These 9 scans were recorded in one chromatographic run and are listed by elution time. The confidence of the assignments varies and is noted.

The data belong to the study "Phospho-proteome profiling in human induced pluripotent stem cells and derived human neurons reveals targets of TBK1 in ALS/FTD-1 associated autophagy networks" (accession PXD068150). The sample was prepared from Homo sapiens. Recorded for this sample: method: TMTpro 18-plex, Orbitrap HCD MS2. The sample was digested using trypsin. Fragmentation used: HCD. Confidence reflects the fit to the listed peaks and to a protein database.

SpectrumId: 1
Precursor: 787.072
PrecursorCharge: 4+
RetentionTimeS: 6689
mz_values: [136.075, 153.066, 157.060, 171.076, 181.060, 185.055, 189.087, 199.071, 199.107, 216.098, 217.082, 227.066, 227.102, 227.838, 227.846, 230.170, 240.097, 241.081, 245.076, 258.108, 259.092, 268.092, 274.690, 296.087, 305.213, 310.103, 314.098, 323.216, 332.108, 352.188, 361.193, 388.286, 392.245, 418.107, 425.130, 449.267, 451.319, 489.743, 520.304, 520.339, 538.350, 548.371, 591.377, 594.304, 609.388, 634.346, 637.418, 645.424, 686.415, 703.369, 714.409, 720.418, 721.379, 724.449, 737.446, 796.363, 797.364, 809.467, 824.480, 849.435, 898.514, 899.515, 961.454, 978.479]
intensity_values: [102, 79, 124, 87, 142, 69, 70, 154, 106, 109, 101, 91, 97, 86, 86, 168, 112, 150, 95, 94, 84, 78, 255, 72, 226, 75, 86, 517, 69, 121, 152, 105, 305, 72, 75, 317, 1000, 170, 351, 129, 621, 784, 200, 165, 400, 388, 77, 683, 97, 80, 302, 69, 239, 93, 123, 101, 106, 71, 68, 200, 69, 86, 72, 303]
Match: [TMTpro]-SQNSQES[Phospho]TADESEDDM[Oxidation]S[Phospho]SQASK[TMTpro]
Confidence: 15%
Could also be: [TMTpro]-SQNSQES[Phospho]TADES[Phospho]EDDM[Oxidation]SSQASK[TMTpro] (15%); [TMTpro]-SQNSQEST[Phospho]ADESEDDM[Oxidation]S[Phospho]SQASK[TMTpro] (15%); [TMTpro]-SQNSQEST[Phospho]ADES[Phospho]EDDM[Oxidation]SSQASK[TMTpro] (15%)
Peak identities (best match): 451.319 [y1] | 538.350 [y2] | 609.388 [y3] | 634.346 [b3] | 520.304 [b2] | 392.245 [b1] | 978.479 [b6] | 721.379 [b4] | 305.213 [whole tag] | 591.377 [y3-H2O] | 849.435 [b5] | 520.339 [y2-H2O] | 737.446 [y4] | 314.098 [internal DES-H2O] | 703.369 [b4-H2O] | 961.454 [b6-NH3] | 332.108 [internal DES] | 720.418 [y4-NH3] | 824.480 [y5]

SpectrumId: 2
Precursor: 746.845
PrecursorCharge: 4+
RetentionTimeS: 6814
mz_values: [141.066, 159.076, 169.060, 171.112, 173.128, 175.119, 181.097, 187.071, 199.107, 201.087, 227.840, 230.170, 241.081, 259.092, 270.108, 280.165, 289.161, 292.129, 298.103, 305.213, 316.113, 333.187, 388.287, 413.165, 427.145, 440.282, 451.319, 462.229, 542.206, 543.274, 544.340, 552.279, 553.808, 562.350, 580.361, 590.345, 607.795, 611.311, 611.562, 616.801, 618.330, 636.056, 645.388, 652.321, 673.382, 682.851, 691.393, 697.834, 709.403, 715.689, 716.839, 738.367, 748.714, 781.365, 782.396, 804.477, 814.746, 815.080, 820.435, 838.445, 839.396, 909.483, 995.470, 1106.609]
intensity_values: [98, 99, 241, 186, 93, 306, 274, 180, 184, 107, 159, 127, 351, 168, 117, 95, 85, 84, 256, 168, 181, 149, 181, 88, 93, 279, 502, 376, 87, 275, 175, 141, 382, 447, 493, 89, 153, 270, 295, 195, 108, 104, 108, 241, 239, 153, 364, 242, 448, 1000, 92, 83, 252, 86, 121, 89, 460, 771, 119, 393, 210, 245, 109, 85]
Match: [TMTpro]-EGEEPTVY[Phospho]SDEEEPK[TMTpro]DESAR
Confidence: 50%
Could also be: [TMTpro]-EGEEPTVYS[Phospho]DEEEPK[TMTpro]DESAR (35%); [TMTpro]-EGEEPT[Phospho]VYSDEEEPK[TMTpro]DESAR (5%)
Peak identities (best match): 553.808 [y7 2+] | 462.229 [y4] | 175.119 [y1] | 839.396 [y12-H2O 2+] | 305.213 [whole tag] | 682.851 [y9 2+] | 333.187 [y3] | 618.330 [y8 2+] | 1106.609 [y7] | 738.367 [y10-H2O 2+]

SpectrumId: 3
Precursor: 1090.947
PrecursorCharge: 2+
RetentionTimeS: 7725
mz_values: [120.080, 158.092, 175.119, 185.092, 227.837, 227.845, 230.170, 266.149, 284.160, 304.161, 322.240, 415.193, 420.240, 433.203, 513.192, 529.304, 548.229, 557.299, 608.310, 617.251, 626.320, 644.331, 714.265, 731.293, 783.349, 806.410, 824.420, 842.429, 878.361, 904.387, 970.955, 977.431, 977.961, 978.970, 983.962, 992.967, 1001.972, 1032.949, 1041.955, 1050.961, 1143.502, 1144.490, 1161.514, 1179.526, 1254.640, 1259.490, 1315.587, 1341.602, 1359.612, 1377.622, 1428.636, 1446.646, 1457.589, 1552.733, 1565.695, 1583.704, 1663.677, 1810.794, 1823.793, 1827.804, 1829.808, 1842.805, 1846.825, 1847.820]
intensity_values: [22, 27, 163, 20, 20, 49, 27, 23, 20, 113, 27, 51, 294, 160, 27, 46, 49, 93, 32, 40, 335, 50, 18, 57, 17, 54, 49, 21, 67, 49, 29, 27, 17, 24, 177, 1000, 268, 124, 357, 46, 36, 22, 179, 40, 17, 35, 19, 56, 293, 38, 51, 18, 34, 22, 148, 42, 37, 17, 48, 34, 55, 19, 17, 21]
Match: [TMTpro]-DHS[Phospho]PTPSVFNS[Phospho]DEER
Confidence: 98%
Intensity explained: 49%
Order taken from the database: P4-T5, P6-S11
Peak identities: 1041.955 [parent-H3PO4 2+] | 626.320 [b3-H3PO4] | 420.240 [b1] | 1359.612 [y12-H3PO4] | 1161.514 [y10-H3PO4] | 175.119 [y1] | 433.203 [y3] | 304.161 [y2] | 557.299 [b2] | 878.361 [y7-H3PO4] | 731.293 [y6-H3PO4] | 415.193 [y3-H2O] | 548.229 [y4] | 824.420 [b5-H3PO4] | 904.387 [b5-H2O] | 529.304 [a2] | 617.251 [y5-H3PO4] | 1663.677 [y14-H3PO4] | 1259.490 [y10] | 1457.589 [y12] | 977.431 [y8-H3PO4] | 158.092 [y1-NH3] | 266.149 [internal PSV-H2O] | 120.080 [Imm-F] | 185.092 [internal PS] | 284.160 [internal PSV] | 1254.640 [b9-H3PO4]

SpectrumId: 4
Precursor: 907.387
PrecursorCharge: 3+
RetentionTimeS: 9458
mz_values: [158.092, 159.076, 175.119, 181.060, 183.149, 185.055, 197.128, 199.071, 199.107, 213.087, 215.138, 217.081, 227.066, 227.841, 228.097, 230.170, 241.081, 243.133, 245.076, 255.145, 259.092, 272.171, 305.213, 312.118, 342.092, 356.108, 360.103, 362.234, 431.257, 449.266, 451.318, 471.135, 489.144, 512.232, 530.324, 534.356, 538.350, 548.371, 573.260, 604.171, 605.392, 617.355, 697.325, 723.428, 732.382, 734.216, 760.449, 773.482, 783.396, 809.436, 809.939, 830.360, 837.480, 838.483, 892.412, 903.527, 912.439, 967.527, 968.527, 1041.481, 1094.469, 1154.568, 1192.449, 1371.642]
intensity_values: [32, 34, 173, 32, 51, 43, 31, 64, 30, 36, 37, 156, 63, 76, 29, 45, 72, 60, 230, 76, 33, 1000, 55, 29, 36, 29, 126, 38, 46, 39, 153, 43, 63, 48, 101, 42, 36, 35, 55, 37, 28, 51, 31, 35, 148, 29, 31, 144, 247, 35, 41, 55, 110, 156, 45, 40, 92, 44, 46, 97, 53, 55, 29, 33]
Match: [TMTpro]-GS[Phospho]VSDC[Carbamidomethyl]SDGTSELEEPLGEDPR
Confidence: 80%
Could also be: [TMTpro]-GSVS[Phospho]DC[Carbamidomethyl]SDGTSELEEPLGEDPR (20%)
Peak identities (best match): 272.171 [y2] | 783.396 [y7] | 245.076 [internal ED] | 175.119 [y1] | 217.081 [internal SE] | 732.382 [b5-H3PO4] | 530.324 [b3-H3PO4] | 1041.481 [y9] | 912.439 [y8] | 255.145 [y2-NH3] | 241.081 [internal EE-H2O] | 199.071 [internal SE-H2O] | 227.066 [internal ED-H2O] | 243.133 [internal EL] | 305.213 [whole tag] | 573.260 [y5] | 830.360 [b5] | 1154.568 [y10] | 1094.469 [b8-H3PO4] | 617.355 [b4-H3PO4] | 512.232 [internal PLGED] | 431.257 [b2-H3PO4] | 892.412 [b6-H3PO4] | 362.234 [b1] | 215.138 [internal EL-CO] | 213.087 [internal DP] | 159.076 [internal GT] | 259.092 [internal EE] | 158.092 [y1-NH3] | 697.325 [b4-H2O] | 1192.449 [b8]

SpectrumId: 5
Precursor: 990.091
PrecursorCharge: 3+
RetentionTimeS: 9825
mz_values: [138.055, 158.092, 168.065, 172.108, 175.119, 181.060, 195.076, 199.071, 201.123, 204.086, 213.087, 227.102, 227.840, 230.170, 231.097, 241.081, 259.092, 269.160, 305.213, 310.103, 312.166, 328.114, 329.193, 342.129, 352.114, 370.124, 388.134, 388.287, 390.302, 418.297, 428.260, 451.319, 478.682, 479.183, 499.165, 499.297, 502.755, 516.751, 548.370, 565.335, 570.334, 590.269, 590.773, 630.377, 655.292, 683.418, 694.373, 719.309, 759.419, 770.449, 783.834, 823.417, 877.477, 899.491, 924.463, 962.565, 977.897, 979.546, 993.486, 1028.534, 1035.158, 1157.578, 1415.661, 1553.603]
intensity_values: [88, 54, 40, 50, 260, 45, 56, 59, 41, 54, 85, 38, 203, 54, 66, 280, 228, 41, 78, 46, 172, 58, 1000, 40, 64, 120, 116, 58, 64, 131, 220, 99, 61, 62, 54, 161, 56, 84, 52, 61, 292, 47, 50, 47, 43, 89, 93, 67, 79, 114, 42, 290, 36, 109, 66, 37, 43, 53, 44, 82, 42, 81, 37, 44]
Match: [TMTpro]-IM[Oxidation]EETS[Phospho]GM[Oxidation]EEEEEEESIAAVPGR
Confidence: 95%
Intensity explained: 71%
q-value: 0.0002
Order taken from the database: S6-E10, P21-G22
Peak identities: 329.193 [y3] | 570.334 [y6] | 823.417 [b4] | 241.081 [internal EE-H2O] | 175.119 [y1] | 259.092 [internal EE] | 428.260 [y4] | 312.166 [y3-NH3] | 499.297 [y5] | 418.297 [b1] | 370.124 [internal EEE-H2O] | 388.134 [internal EEE] | 770.449 [y8] | 899.491 [y9] | 694.373 [b3] | 683.418 [y7] | 213.087 [internal ET-H2O] | 1028.534 [y10] | 1157.578 [y11] | 759.419 [b4-CH4SO] | 305.213 [whole tag] | 924.463 [b5] | 231.097 [internal ET] | 390.302 [a1] | 565.335 [b2] | 158.092 [y1-NH3] | 630.377 [b3-CH4SO] | 993.486 [b6-H3PO4] | 1553.603 [b10] | 201.123 [internal SI] | 1415.661 [y13]

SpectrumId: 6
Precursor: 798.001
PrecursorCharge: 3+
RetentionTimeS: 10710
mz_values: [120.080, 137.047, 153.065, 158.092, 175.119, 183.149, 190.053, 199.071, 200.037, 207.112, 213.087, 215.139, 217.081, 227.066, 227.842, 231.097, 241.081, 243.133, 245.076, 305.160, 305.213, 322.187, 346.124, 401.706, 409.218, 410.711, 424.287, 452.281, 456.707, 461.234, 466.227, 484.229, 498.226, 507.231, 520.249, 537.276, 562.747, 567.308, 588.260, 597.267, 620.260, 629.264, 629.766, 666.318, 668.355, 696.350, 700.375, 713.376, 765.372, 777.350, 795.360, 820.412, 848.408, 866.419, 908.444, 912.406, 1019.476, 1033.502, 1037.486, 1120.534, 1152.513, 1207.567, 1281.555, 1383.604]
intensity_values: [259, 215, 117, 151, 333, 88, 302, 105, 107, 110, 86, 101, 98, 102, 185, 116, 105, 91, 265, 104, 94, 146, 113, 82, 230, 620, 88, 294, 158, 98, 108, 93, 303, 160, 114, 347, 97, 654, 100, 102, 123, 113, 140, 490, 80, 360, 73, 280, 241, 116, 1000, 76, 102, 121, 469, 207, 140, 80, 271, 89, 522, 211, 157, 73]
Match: [TMTpro]-FDES[Phospho]M[Oxidation]TEDEIEEQSFR
Confidence: 95%
Intensity explained: 62%
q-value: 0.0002
Order taken from the database: S4-T6
Peak identities: 795.360 [y6] | 567.308 [b2] | 1152.513 [y9] | 666.318 [y5] | 908.444 [y7] | 696.350 [b3] | 537.276 [y4] | 175.119 [y1] | 452.281 [b1] | 1037.486 [y8] | 245.076 [internal DE] | 120.080 [Imm-F] | 765.372 [b4-H3PO4] | 409.218 [y3] | 912.406 [b5-H3PO4] | 1281.555 [y10] | 158.092 [y1-NH3] | 322.187 [y2] | 1019.476 [y8-H2O] | 777.350 [y6-H2O] | 231.097 [internal TE] | 520.249 [y4-NH3] | 346.124 [internal TED] | 305.160 [y2-NH3] | 227.066 [internal DE-H2O] | 215.139 [internal EI-CO] | 217.081 [internal DE-CO] | 305.213 [whole tag] | 243.133 [internal EI] | 424.287 [a1] | 213.087 [internal TE-H2O] | 668.355 [a3]

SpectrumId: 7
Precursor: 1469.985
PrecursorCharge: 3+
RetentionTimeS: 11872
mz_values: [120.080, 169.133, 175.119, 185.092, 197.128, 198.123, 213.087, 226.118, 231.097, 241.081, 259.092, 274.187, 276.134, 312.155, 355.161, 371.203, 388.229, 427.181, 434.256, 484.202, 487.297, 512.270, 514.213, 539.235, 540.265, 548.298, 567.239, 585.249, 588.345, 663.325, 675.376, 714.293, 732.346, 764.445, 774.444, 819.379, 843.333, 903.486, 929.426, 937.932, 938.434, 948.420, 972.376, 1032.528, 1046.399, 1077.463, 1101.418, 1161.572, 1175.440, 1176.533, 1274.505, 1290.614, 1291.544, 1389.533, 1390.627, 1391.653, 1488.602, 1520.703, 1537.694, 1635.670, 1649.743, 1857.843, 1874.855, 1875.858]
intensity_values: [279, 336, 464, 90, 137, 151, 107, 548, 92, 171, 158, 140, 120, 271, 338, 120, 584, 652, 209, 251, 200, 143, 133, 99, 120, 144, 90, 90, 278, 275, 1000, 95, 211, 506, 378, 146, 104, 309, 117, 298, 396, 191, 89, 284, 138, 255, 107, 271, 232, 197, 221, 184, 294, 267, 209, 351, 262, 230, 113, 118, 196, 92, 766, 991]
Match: [TMTpro]-ENDS[Phospho]SEEVDVFQGSSPVDDIPQEETEEEEVSTVNVR
Confidence: 75%
Could also be: [TMTpro]-ENDSS[Phospho]EEVDVFQGSSPVDDIPQEETEEEEVSTVNVR (20%)
Peak identities (best match): 675.376 [y6] | 1875.858 [y16 isotope] | 1874.855 [y16] | 427.181 [internal PVDD] | 388.229 [y3] | 226.118 [internal PQ] | 175.119 [y1] | 938.434 [y16 2+ isotope] | 774.444 [y7] | 1391.653 [y12] | 355.161 [internal PQE] | 169.133 [internal PV-CO] | 903.486 [y8] | 937.932 [y16 2+] | 1032.528 [y9] | 120.080 [Imm-F] | 588.345 [y5] | 663.325 [b3] | 1161.572 [y10] | 312.155 [internal PVD] | 1389.533 [b9] | 1488.602 [b10] | 1077.463 [b7-H3PO4] | 484.202 [internal PQEE] | 1175.440 [b7] | 1520.703 [y13] | 1274.505 [b8] | 732.346 [b4-H3PO4] | 1390.627 [b10-H3PO4] | 434.256 [b1] | 487.297 [y4] | 1176.533 [b8-H3PO4] | 1649.743 [y14] | 948.420 [b6-H3PO4] | 1290.614 [y11] | 241.081 [internal EE-H2O] | 259.092 [internal EE] | 198.123 [internal PQ-CO] | 819.379 [b5-H3PO4] | 548.298 [b2] | 274.187 [y2] | 1046.399 [b6] | 197.128 [internal PV] | 276.134 [internal FQ] | 371.203 [y3-NH3] | 540.265 [internal PVDDI] | 1635.670 [b11] | 929.426 [y16-NH3 2+] | 1537.694 [b11-H3PO4] | 213.087 [internal ET-H2O] | 714.293 [internal PQEETE] | 1857.843 [y16-NH3] | 231.097 [internal ET] | 585.249 [internal PQEET] | 185.092 [internal SP]

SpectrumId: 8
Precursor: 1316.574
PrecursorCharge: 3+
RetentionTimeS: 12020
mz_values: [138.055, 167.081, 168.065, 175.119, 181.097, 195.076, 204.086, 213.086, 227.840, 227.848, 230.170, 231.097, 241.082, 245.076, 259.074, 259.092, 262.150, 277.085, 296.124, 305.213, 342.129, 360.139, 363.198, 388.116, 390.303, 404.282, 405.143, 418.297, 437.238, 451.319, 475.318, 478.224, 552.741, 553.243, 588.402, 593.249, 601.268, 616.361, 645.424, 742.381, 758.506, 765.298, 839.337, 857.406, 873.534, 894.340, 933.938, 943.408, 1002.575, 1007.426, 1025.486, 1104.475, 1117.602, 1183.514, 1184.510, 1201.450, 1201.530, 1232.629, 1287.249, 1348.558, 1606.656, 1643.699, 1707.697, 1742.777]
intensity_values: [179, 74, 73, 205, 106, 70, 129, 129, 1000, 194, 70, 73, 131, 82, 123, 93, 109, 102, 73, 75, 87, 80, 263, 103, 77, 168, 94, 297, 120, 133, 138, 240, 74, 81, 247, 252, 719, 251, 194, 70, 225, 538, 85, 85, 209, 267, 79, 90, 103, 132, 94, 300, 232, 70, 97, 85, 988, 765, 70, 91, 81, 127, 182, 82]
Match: [TMTpro]-LGLGIDEDDPT[Phospho]ADDTSAAVTEEM[Oxidation]PPLEGDDDTSR
Confidence: 90%
Intensity explained: 72%
Order taken from the database: P10-V19, G28-D29
Peak identities: 1201.530 [y11] | 1232.629 [b9] | 601.268 [y11 2+] | 765.298 [y7] | 1104.475 [y10] | 418.297 [b1] | 894.340 [y8] | 363.198 [y3] | 593.249 [y5] | 588.402 [b3] | 478.224 [y4] | 1117.602 [b8] | 758.506 [b5] | 873.534 [b6] | 175.119 [y1] | 645.424 [b4] | 1707.697 [y15] | 475.318 [b2] | 1007.426 [y9] | 241.082 [internal EE-H2O] | 213.086 [internal DP] | 1643.699 [y15-CH4SO] | 259.074 [internal EM[Oxidation]-H2O] | 437.238 [internal PPLE] | 262.150 [y2] | 1002.575 [b7] | 277.085 [internal EM[Oxidation]] | 1184.510 [y11-NH3] | 259.092 [internal EE] | 1348.558 [y12] | 342.129 [internal TEE-H2O] | 1742.777 [y16-CH4SO] | 245.076 [internal DE] | 1606.656 [y14] | 553.243 [y10 2+ isotope] | 360.139 [internal TEE] | 390.303 [a1] | 305.213 [whole tag] | 552.741 [y10 2+] | 231.097 [internal TE] | 1183.514 [y11-H2O]

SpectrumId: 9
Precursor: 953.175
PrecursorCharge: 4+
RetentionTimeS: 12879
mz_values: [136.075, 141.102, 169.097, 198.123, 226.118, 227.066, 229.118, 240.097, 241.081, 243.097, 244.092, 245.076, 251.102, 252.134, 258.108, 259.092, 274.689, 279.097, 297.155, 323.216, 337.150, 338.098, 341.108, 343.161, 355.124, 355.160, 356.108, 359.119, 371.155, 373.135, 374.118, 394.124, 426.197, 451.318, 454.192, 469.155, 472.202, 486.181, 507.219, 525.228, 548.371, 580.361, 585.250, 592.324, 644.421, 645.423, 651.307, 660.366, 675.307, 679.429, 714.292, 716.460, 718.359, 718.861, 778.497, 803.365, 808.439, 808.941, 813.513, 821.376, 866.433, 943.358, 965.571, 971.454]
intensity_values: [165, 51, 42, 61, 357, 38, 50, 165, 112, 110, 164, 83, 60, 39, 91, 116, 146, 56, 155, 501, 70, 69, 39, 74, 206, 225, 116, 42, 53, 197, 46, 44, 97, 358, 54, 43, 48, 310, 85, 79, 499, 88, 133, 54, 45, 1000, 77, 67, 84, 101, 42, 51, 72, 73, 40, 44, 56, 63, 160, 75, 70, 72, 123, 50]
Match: [Acetyl]-AEQDVENDLLDYDEEEEPQAPQEST[Phospho]PAPPK[TMTpro]
Confidence: 50%
Could also be: [Acetyl]-AEQDVENDLLDYDEEEEPQAPQES[Phospho]TPAPPK[TMTpro] (35%)
Peak identities (best match): 645.423 [y3] | 323.216 [y3 2+] | 548.371 [y2] | 451.318 [y1] | 226.118 [internal PQ] | 486.181 [b4] | 355.160 [internal EPQ] | 355.124 [internal EQD-H2O] | 373.135 [internal EQD] | 136.075 [Imm-Y] | 240.097 [internal EQ-H2O] | 244.092 [internal QD] | 813.513 [y5] | 297.155 [internal PQA] | 274.689 [y2 2+] | 585.250 [b5] | 356.108 [internal DEE-H2O] | 259.092 [internal EE] | 241.081 [internal EE-H2O] | 243.097 [b2] | 426.197 [internal EPQA] | 258.108 [internal EQ] | 245.076 [internal DE] | 651.307 [internal PQAPQE] | 343.161 [a3] | 718.861 [y10 2+ isotope] | 718.359 [y10 2+] | 943.358 [b8] | 337.150 [internal EPQ-H2O] | 866.433 [y13 2+] | 198.123 [internal PQ-CO] | 251.102 [internal DY-CO] | 279.097 [internal DY] | 371.155 [b3] | 141.102 [internal AP-CO] | 716.460 [y4] | 229.118 [internal VE] | 472.202 [internal EQDV] | 374.118 [internal DEE] | 394.124 [internal DYD] | 469.155 [b4-NH3] | 359.119 [internal END] | 169.097 [internal AP] | 714.292 [b6] | 341.108 [internal END-H2O] | 227.066 [internal DE-H2O]